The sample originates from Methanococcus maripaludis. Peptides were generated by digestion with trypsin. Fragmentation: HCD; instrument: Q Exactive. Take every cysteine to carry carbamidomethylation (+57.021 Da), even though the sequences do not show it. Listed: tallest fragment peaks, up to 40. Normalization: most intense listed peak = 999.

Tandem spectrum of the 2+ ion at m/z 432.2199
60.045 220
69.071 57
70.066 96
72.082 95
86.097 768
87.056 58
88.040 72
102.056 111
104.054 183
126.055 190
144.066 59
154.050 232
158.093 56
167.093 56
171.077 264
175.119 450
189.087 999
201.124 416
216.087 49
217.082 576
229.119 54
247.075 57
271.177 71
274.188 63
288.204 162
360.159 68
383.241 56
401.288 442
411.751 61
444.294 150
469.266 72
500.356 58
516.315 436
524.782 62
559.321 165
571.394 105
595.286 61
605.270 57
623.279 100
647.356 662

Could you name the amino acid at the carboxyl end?
Arginine (R).

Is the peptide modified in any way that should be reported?
None to report.

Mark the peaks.
60.045 a1, 86.097 immonium L/I, 88.040 immonium D, 102.056 immonium E, 104.054 immonium M, 158.093 y1-NH3, 175.119 y1, 189.087 a2, 201.124 DI-CO internal, 217.082 b2, 229.119 DI internal, 247.075 MD internal, 271.177 y2-NH3, 288.204 y2, 360.159 MDI internal, 401.288 y3, 516.315 y4, 647.356 y5

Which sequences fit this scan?
SEMDILR (0.99)

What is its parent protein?
Indole-3-glycerol phosphate synthase (trpC, A0A2L1CCX4), residues 39 to 45 (other genes whose proteins hold it: 9).

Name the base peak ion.
m/z 189.087 is due to a2, that is, the first 2 residues (SE), charge 1+, minus CO.

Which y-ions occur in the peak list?
y1, y2, y3, y4 and y5.

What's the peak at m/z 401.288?
What appears at m/z 401.288 is y3, namely the last 3 residues (ILR), charge 1+.